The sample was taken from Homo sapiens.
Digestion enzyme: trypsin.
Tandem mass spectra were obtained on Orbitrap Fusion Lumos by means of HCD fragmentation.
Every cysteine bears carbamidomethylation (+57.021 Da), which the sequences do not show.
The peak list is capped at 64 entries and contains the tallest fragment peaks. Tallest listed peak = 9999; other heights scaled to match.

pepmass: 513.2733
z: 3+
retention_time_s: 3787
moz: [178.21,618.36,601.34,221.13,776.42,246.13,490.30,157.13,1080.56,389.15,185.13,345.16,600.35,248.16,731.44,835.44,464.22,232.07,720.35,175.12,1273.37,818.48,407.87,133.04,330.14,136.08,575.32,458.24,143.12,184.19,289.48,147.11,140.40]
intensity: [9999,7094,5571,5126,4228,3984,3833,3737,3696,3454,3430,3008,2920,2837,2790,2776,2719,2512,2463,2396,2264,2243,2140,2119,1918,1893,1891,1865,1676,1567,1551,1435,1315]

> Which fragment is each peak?
133.04,C(cam) immonium
147.11,y1
157.13,a2
185.13,b2
232.07,AC internal
248.16,y2
345.16,b3
389.15,CLD internal
458.24,b4
490.30,y3
600.35,y4-H2O
601.34,y4-NH3
618.36,y4
720.35,b6
731.44,y5
818.48,y6
1080.56,y8

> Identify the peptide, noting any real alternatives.
IACLDFSLQK(gg)TK
Posterior probability: 99%

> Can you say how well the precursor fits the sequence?
The mass error is +0.7 ppm, as the calculated m/z is 513.2729.

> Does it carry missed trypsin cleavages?
Count: 0.